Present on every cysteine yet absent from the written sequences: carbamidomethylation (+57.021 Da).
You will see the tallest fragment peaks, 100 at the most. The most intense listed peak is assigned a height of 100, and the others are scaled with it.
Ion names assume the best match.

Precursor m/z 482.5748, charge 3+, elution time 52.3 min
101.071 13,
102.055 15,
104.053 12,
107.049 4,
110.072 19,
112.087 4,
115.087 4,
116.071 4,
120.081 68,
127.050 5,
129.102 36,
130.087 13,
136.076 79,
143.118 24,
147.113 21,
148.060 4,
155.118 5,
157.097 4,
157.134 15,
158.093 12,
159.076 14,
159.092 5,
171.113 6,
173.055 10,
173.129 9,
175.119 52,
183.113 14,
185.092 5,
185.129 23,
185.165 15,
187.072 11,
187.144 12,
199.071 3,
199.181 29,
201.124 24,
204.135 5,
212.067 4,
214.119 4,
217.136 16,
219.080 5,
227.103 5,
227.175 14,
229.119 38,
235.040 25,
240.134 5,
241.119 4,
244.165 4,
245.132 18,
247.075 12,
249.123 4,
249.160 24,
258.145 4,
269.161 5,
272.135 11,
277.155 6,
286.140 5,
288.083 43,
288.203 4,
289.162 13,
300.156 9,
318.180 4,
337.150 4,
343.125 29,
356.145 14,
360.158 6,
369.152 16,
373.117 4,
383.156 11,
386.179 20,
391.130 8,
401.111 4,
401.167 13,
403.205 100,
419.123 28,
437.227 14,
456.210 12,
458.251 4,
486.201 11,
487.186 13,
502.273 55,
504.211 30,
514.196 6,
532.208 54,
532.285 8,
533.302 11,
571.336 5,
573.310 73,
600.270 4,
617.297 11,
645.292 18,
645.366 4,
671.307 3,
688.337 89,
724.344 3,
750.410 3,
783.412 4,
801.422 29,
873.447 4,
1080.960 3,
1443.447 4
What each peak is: {"104.053": "imm. M", "112.087": "imm. R-NH3", "158.093": "y1-NH3", "173.055": "b2", "175.119": "y1", "272.135": "y2-NH3", "286.140": "int. DAV", "288.083": "b3", "289.162": "y2", "300.156": "int. LDA", "360.158": "int. DML", "386.179": "y3-NH3", "391.130": "a4", "401.111": "b4-H2O", "403.205": "y3", "419.123": "b4", "502.273": "y4", "504.211": "a5", "514.196": "b5-H2O", "532.208": "b5", "573.310": "y5", "617.297": "a6", "645.292": "b6", "671.307": "y6-NH3", "688.337": "y6", "783.412": "y7-H2O", "801.422": "y7"}
Leading candidate: N(deam)GDMLILDAVNNR (99%)
Elemental formula: C59H100N18O22S
Mass error: +3.1 ppm
Cleavages seen: 11 of 12
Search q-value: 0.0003
Precursor neutral mass: 1444.703 Da

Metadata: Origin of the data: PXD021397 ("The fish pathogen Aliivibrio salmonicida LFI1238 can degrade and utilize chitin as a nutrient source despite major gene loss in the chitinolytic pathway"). Organism(s): Aliivibrio salmonicida LFI1238. The sample: strain: LFI1238; medium: minimal medium with 1% beta-chitin as sole carbon source; time: mid-exponential phase. Digestion of the proteins employed trypsin. The instrument was Q Exactive, and the fragmentation method was HCD.